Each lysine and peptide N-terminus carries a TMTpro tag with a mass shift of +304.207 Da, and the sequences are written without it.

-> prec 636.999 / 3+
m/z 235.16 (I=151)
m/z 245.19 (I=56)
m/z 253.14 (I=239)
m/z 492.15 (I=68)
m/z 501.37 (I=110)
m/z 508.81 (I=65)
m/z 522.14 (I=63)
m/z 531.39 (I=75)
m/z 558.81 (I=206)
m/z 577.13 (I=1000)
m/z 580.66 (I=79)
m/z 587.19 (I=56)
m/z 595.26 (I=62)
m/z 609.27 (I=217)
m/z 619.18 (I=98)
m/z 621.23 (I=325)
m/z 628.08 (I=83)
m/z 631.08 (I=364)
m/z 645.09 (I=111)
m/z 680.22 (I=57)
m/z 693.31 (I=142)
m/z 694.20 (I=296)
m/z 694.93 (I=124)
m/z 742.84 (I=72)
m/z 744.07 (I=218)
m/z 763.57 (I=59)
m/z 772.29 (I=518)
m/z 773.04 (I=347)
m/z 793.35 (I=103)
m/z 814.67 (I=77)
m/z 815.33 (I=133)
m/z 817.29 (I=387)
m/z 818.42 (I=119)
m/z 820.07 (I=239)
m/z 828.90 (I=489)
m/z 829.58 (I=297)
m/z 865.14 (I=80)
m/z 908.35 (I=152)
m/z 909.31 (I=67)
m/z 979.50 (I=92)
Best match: VEMEDAHTAVVGIPH [99%]
Chemical formula: C77[13C]7H134N20[15N]2O26S | Theoretical neutral mass: 1907.9736 Da | Intensity explained: 55% | Cleavages seen: 8 of 14 | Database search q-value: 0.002 | Protein: Protein phosphatase 1B (PPM1B, O75688) | Precursor neutral mass: 1907.975 Da | Termini: one end was not made by the enzyme | Residues the ladder does not order: V1-D5, H7-T8, P14-H15
Assigned peaks: 772.29 is b12²⁺ | 828.90 is b13²⁺ | 631.08 is p-H2O³⁺ | 621.23 is y6 | 694.20 is b10²⁺ | 253.14 is y2 | 820.07 is b13-H2O²⁺ | 744.07 is b11²⁺ | 609.27 is b8²⁺ | 558.81 is b7²⁺ or y11²⁺ | 908.35 is b5 | 235.16 is y2-H2O | 645.09 is b9²⁺ | 501.37 is y10²⁺ | 793.35 is b4 or y8 | 979.50 is b6 | 492.15 is y10-H2O²⁺ | 909.31 is b5 M+1 | 522.14 is y5 | 763.57 is b12-H2O²⁺

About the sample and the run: Biological source: Homo sapiens. Conditions of this sample: strain: THP-1; material: cells, anti-FLAG immunoprecipitate; treatment: anti-FLAG pull-down; mixed bait: parental, FLAG-KANSL2, FLAG-KANSL3, FLAG-KAT8. The protein sample was treated with trypsin for digestion. Acquisition details: instrument Orbitrap Fusion Lumos, fragmentation CID. Fragment masses are of low resolution, good to about 0.5 m/z.